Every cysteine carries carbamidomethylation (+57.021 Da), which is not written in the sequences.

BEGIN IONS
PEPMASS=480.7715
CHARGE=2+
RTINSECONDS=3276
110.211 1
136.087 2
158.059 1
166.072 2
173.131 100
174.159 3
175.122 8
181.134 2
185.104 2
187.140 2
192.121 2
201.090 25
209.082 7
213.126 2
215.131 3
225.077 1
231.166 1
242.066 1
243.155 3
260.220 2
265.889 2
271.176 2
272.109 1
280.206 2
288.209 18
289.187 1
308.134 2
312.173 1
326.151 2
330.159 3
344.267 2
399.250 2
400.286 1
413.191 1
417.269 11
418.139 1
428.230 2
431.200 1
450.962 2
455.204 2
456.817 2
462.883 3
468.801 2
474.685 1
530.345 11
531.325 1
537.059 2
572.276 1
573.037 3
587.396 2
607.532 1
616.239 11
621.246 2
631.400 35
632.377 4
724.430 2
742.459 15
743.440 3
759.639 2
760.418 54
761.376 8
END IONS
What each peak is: y(1) +R 175.122 | y(2) +L 288.209 | y(3) +E 417.269 | y(4) +L 530.345 | y(5) +T 631.400 | y(6) +E 760.418 | b(3) +SLE 330.159 | b(4) +T 431.200 | y(2)-NH3 271.176 | y(3)-H2O 399.250 | b(3)-H2O 312.173 | b(4)-H2O 413.191 | a(2) 173.131
Proposed peptide: SLETLELR
Certainty: confident, 99%
Also possible: none
Modified residues: none
Elemental formula: C41H73N11O15
Precursor error: -0.3 ppm
Backbone bonds with an ion: 6 of 7
Observed mass: 959.528 Da
Residues whose order the peaks leave open: S1-L2

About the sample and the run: The study covers Rhizobium sp. Leaf68 and Sphingomonas sp. Leaf257. The digestion used trypsin. Run on Orbitrap Fusion, fragmented with HCD.